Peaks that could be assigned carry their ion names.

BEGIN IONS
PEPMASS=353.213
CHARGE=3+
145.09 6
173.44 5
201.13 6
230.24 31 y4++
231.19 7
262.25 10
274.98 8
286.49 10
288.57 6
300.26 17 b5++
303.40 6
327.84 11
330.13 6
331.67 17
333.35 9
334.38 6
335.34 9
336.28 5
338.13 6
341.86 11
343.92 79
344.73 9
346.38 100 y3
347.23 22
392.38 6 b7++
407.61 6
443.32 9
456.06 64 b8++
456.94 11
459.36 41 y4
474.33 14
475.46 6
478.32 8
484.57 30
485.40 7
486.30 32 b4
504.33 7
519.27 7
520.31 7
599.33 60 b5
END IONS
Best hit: KVEELLAQK
Chance of being right: 0.70
Competing matches: anything else (0.30)

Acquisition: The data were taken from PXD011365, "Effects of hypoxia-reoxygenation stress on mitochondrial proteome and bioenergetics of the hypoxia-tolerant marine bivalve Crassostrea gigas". This one is from Magallana gigas. Conditions of this sample: material: gill mitochondria; extract: phosphoprotein-enriched mitochondrial proteins. Digestion: trypsin. Low-resolution MS/MS; allow 0.5 m/z on fragment masses.